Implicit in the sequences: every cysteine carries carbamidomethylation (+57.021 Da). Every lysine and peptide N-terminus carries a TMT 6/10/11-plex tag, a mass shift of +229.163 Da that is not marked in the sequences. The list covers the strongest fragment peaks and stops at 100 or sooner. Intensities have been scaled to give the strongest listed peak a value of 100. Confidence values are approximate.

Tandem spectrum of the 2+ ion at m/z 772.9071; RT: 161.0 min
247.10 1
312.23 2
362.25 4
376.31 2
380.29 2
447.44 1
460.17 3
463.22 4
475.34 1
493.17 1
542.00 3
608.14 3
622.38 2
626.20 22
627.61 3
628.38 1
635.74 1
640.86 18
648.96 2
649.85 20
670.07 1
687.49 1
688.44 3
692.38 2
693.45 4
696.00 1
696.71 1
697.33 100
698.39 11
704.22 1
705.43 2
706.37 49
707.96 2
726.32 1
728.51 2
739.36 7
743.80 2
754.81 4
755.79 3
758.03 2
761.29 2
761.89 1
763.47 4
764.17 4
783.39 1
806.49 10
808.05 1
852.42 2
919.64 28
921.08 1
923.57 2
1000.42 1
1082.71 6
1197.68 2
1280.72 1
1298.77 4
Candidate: STGFALIYDTLD [high]
PTMs: only the fixed ones
Molecular formula: C68[13C]4H110N13[15N]O23
Calculated mass: 1543.7973 Da
Backbone bonds with an ion: 7 of 11
Protein's organism: Paratrimastix pyriformis
Peptide ends: one end was not made by the enzyme
Peak annotations: {"463.22": "y4", "626.20": "y5", "739.36": "y6", "622.38": "b4", "693.45": "b5", "806.49": "b6", "919.64": "b7", "1082.71": "b8", "1197.68": "b9", "1298.77": "b10", "764.17": "p-H2O^2+"}

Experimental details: The sample was obtained from Paratrimastix pyriformis. Recorded for this sample: material: cells; tmt channels: differential centrifugation subcellular fractions (LOPIT). Protease: trypsin. Peptides were fragmented with CID and the spectra were recorded on Orbitrap Fusion. Fragment tolerance: 0.5 m/z.